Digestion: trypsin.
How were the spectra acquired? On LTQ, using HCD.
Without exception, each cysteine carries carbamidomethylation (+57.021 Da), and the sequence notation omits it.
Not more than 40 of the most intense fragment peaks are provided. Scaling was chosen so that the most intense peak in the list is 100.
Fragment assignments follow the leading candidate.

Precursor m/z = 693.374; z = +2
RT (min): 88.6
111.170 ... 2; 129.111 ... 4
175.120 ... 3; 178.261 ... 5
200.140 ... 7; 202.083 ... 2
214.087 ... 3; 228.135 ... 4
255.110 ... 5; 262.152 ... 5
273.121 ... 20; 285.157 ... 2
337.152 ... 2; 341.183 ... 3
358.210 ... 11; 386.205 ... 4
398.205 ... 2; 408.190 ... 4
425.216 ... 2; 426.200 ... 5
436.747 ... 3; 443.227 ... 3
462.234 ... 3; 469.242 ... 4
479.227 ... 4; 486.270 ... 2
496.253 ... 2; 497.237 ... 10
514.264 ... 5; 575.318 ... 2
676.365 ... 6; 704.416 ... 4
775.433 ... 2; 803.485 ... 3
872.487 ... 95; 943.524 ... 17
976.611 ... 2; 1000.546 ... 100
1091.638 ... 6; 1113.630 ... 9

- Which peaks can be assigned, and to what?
  175.12: y1 +R, 262.15: y2 +S, 462.23: y4 +AE, 575.32: y5 +L, 676.37: y6 +T, 775.43: y7 +V, 872.49: y8 +P, 436.75: y8^2, 943.52: y9 +A, 1000.55: y10 +G, 1113.63: y11 +I, 273.12: b3 +ASN, 386.21: b4 +I, 443.23: b5 +G, 514.26: b6 +A, 255.11: b3-18, 425.22: b5-18, 426.20: b5-17, 496.25: b6-18, 497.24: b6-17, 358.21: a4, 486.27: a6, 200.14: int NI-28, 202.08: int SN, 228.14: int NI, 285.16: int NIG

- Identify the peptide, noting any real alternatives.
  ASNIGAPVTLAESR
Probability: 0.99

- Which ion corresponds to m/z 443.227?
  m/z 443.227: b5, the first 5 residues (ASNIG), charge 1+.

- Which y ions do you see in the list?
  y1, y2, y4, y5, y6, y7, y8, y9, y10 and y11.

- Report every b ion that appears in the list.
  b3, b4, b5 and b6.